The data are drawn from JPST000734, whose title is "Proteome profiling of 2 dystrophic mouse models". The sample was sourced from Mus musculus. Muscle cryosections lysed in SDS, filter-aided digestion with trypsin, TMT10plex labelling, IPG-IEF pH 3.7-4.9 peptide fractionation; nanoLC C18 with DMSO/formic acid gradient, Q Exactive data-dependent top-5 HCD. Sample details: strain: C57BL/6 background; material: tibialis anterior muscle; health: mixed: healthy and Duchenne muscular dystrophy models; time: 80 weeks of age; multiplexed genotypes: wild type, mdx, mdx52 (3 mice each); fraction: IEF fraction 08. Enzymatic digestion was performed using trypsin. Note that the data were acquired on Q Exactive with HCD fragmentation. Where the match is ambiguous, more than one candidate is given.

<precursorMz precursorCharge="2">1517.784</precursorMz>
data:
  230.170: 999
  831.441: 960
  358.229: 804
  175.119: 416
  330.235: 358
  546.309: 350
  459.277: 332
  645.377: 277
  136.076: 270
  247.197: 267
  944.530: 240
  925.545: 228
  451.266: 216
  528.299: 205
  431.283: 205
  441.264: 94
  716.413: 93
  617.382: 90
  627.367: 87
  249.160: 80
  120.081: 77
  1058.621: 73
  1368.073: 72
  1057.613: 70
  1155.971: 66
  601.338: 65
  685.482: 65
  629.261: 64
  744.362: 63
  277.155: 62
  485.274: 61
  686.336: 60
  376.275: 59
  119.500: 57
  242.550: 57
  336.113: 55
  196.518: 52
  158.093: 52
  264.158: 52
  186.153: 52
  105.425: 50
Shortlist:
* [TMT6plex]-QTSVADLLASFNDQSTSDYLVVYLR 90%
Calculated mass: 3033.5498 Da
Share of listed intensity explained: 85%
Bonds covered: 11 of 24
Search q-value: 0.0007
Protein match: Ubiquitin thioesterase OTUB1 (Otub1, Q7TQI3)
Location: 152-176
Observed mass: 3033.553 Da
Residues the ladder does not order: A9-D18, Y19-V22, Y23-L24
Matched peaks:
120.08	F immonium
136.08	Y immonium
158.09	y1-NH3
175.12	y1
230.17	intact tag
249.16	int(YL-CO)
277.16	int(YL)
330.24	a1
358.23	b1
431.28	a2
441.26	b2-H2O
451.27	y3
459.28	b2
528.30	b3-H2O
546.31	b3
617.38	a4
627.37	b4-H2O
645.38	b4
716.41	b5
831.44	b6
925.55	y7
944.53	b7
1057.61	b8
1058.62	b8 isotope